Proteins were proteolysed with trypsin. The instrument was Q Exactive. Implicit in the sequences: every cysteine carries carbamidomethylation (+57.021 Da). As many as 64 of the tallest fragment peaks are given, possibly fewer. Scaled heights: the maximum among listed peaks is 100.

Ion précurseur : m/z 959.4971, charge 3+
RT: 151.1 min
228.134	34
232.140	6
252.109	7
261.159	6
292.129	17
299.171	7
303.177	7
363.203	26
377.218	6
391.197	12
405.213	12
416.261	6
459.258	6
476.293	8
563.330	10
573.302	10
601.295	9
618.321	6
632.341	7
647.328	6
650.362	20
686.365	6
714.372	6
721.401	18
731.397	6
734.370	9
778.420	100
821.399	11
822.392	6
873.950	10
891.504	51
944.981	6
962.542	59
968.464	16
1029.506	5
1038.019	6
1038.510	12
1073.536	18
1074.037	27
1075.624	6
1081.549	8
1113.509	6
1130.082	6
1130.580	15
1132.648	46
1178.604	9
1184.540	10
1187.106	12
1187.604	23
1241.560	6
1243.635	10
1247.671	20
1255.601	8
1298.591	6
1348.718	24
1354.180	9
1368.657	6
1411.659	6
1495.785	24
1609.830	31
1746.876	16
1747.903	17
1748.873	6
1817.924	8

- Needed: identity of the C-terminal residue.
  Arginine (R).

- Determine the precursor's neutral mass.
  M = (m/z − 1.00728) × 3 = 2875.469 Da.

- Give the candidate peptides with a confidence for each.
  VAGYLNLAADAAHNFTDGLAIGASFLAGR, 99%

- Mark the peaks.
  [(228.134, "b3"), (232.140, "y2"), (252.109, "internal HN"), (261.159, "internal FL"), (292.129, "internal AGY"), (299.171, "internal NLA"), (303.177, "y3"), (363.203, "a4"), (391.197, "b4"), (405.213, "internal AGYL"), (416.261, "y4"), (563.330, "y5"), (601.295, "b6-NH3"), (618.321, "b6"), (650.362, "y6"), (714.372, "b7-NH3"), (721.401, "y7"), (778.420, "y8"), (873.950, "y17(2+)"), (891.504, "y9"), (944.981, "y19(2+)"), (962.542, "y10"), (1029.506, "y21-NH3(2+)"), (1038.019, "y21(2+)"), (1073.536, "y22(2+)"), (1074.037, "y22(2+)+i"), (1075.624, "y11"), (1130.082, "y23(2+)"), (1130.580, "b12"), (1132.648, "y12"), (1187.106, "y24(2+)"), (1187.604, "y24(2+)+i"), (1243.635, "y25(2+)"), (1247.671, "y13"), (1348.718, "y14"), (1495.785, "y15"), (1609.830, "y16"), (1746.876, "y17"), (1817.924, "y18")]
Likely also present: SDVPVCFLNALNETSFLFSSGNEISK, charge 3, m/z 959.13; its peaks: y7 734.370, y8 821.399, y9 968.464, y10 1081.549